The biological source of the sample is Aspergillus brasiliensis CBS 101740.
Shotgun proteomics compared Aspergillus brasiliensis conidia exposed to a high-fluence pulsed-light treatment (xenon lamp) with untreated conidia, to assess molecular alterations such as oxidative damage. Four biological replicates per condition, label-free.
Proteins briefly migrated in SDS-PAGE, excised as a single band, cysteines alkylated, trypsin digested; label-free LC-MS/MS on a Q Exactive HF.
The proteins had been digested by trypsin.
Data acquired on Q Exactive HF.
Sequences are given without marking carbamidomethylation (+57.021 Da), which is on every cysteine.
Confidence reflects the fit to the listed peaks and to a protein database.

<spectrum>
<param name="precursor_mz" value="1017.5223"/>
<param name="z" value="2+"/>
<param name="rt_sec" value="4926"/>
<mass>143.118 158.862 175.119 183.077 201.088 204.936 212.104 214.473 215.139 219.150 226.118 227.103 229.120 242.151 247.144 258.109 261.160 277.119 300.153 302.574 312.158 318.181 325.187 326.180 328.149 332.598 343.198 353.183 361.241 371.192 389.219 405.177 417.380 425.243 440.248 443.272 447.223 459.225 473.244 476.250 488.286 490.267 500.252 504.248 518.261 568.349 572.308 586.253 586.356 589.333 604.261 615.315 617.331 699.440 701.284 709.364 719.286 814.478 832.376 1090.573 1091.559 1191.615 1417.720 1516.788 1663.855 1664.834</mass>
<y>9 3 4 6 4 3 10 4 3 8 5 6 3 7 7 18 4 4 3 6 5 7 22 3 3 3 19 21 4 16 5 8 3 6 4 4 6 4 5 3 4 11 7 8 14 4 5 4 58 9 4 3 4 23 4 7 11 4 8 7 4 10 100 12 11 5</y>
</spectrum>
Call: EAGIFVPETFEDLPQTLK (confidence 99%)
Modifications: none
Mass error: -2.8 ppm
Intensity explained: 73%
Protein's organism: Aspergillus brasiliensis
Neutral mass: 2033.030 Da
Residues the ladder does not order: E1-A2, P7-E8, F10-D12, P14-Q15, T16-K18
Peaks accounted for: 1417.720 [y12]; 586.356 [y5]; 699.440 [y6]; 353.183 [b4-H2O]; 343.198 [a4]; 258.109 [b3]; 371.192 [b4]; 518.261 [b5]; 1516.788 [y13]; 719.286 [internal PETFED]; 490.267 [a5]; 1663.855 [y14]; 1191.615 [y10]; 589.333 [a6]; 219.150 [internal FV-CO]; 709.364 [y12 2+]; 242.151 [internal AGI]; 247.144 [internal FV]; 1090.573 [y9]; 500.252 [b5-H2O]; 318.181 [internal GIF]; 183.077 [b2-H2O]; 227.103 [internal PE]; 389.219 [internal AGIF]; 226.118 [internal PQ]; 201.088 [b2]; 604.261 [internal PETFE]; 277.119 [internal FE]; 617.331 [b6]; 361.241 [y3]; 440.248 [internal LPQT]; 261.160 [internal IF]; 568.349 [y5-H2O]; 229.120 [internal DL]; 328.149 [internal PET]; 215.139 [internal TL]